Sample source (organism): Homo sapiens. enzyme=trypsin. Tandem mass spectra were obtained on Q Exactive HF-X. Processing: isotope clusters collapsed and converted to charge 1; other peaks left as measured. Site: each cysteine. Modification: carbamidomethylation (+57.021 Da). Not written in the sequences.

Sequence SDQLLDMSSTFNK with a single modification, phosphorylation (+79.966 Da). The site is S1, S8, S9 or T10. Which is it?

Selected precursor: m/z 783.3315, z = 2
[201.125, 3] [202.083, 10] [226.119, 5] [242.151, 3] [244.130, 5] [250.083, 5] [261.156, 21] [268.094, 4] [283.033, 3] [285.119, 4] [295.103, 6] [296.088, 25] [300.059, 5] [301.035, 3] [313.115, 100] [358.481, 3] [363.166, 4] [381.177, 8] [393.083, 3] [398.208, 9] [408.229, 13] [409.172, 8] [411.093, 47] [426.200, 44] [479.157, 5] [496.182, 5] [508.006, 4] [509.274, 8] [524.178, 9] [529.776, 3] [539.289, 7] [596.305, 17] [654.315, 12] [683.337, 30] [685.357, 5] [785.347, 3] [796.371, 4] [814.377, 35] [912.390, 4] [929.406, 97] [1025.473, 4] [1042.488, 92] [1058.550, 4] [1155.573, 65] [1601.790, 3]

y8+ at 929.406, y9+ at 1042.488 and y10+ at 1155.573 will fit S1 but will not fit S8. y8+ at 929.406, y9+ at 1042.488 and y10+ at 1155.573 will fit S1 but will not fit S9. Compatible with y8+ at 929.406, y9+ at 1042.488 and y10+ at 1155.573: S1. Not compatible: T10. The site is S1, that is, S[Phospho]DQLLDMSSTFNK.

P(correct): 99%
Labelled peaks: b3-H3PO4+ (313.115); y8+ (929.406); y9+ (1042.488); y10+ (1155.573); b3+ (411.093); b4-H3PO4+ (426.200); y7+ (814.377); y6+ (683.337); y2+ (261.156); y5+ (596.305); y3+ (408.229); b6-H3PO4+ (654.315); b4+ (524.178); y4+ (509.274); b5-H3PO4+ (539.289); y2-NH3+ (244.130); a4+ (496.182); y9-NH3+ (1025.473); y7-H2O+ (796.371); internal-TFN (363.166); b7-H3PO4+ (785.347); b3-H2O+ (393.083); internal-QL (242.151); b2+ (283.033)